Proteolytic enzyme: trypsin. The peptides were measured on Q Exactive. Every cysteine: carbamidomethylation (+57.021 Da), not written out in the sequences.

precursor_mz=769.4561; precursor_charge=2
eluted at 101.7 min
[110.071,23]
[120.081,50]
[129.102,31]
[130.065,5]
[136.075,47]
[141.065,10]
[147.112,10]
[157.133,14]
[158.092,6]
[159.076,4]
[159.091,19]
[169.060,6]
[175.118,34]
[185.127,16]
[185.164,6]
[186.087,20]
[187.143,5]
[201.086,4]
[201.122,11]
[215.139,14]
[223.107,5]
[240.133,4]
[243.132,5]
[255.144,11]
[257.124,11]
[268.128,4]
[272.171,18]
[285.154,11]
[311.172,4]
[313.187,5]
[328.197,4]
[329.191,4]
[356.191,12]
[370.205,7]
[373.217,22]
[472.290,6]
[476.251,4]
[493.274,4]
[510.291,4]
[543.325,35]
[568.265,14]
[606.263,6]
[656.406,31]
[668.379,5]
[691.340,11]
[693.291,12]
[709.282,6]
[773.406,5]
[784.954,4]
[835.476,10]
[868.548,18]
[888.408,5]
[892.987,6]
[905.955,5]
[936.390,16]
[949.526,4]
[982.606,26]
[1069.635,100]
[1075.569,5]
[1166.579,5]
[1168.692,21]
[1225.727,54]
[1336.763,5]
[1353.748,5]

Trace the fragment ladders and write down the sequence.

From precursor m/z 769.4561 and charge 2+, the neutral mass comes to 1536.898 Da.

Start at 19.018 (water plus a proton) and follow the y series from the C-terminus:
y1 175.118: +156.100 = R
y2 272.171: +97.053 = P
y3 373.217: +101.046 = T
y4 472.290: +99.073 = V
y5 543.325: +71.035 = A
y6 656.406: +113.081 = L/I
y8 868.548: +212.142 = a gap that fits L/I + V (order open)
y9 982.606: +114.058 = N
y10 1069.635: +87.029 = S
y11 1168.692: +99.057 = V
y12 1225.727: +57.035 = G
Final y -> MH+: 312.18 = a gap (residues unknown)

The b ions, taken from the N-terminus, build up from a proton (1.007):
b2 185.127: +184.120 = a gap that fits A + L/I (order open)
b3 313.187: +128.060 = Q
b4 370.205: +57.018 = G

Combined: [gap 184.120]QGVSN[gap 212.142]LAVTPR. These steps give only the mass of each gap. L = Leu or Ile.

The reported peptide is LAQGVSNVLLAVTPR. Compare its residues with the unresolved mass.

LA accounts for the 184.120 gap (calc. 184.121).
VL accounts for the 212.142 gap (calc. 212.152).
Its calculated mass is 1536.899 Da, and the precursor gives 1536.898.

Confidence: high, 99%
Fragment matches:
175.118,y1
272.171,y2
373.217,y3
472.290,y4
543.325,y5
656.406,y6
868.548,y8
982.606,y9
1069.635,y10
1168.692,y11
1225.727,y12
185.127,b2
313.187,b3
370.205,b4
158.092,y1-17
255.144,y2-17
356.191,y3-17
1336.763,y13-17
668.379,y13-18^2+
157.133,a2
186.087,internal QG
201.122,internal VT
257.124,internal AQG
285.154,internal QGV